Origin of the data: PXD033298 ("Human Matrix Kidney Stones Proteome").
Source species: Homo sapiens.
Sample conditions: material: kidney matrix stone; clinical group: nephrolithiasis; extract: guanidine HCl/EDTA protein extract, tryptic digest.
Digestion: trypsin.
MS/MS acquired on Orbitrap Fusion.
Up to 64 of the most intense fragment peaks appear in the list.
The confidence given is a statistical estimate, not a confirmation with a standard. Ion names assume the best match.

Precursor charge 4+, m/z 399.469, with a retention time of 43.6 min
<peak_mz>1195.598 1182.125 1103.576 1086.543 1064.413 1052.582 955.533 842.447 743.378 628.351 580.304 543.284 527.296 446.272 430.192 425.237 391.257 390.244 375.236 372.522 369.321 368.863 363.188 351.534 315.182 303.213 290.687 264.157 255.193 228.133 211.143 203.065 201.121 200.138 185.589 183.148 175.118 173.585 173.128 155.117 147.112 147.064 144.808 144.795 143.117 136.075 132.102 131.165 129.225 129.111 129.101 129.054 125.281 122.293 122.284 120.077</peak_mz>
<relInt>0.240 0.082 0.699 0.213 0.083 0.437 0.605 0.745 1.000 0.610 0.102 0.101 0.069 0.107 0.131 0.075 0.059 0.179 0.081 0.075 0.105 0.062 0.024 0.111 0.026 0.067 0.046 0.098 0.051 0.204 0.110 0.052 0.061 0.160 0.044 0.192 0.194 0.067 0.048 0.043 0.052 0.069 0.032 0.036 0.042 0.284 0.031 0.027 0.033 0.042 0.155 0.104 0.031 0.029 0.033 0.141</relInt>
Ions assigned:
175.118	y1
303.213	y2
390.244	y3
527.296	y4
264.157	y4(2+)
628.351	y5
743.378	y6
842.447	y7
955.533	y8
1052.582	y9
351.534	y9(3+)
228.133	b2
430.192	b4
543.284	b5
363.188	y6-H2O(2+)
200.138	a2
173.128	SL-CO internal
183.148	LP-CO internal
201.121	SL internal
203.065	DS internal
211.143	LP internal
425.237	PLVD internal
Top candidate: NLDSLPLVDTHSKR (99%)
Mods: none; Monoisotopic mass: 1593.8475 Da; Bond coverage: 11 of 13; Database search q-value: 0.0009; Protein: Vimentin (VIM, P08670); Taxon: Homo sapiens; Neutral mass: 1593.847 Da; Cleavage: one end was not made by the enzyme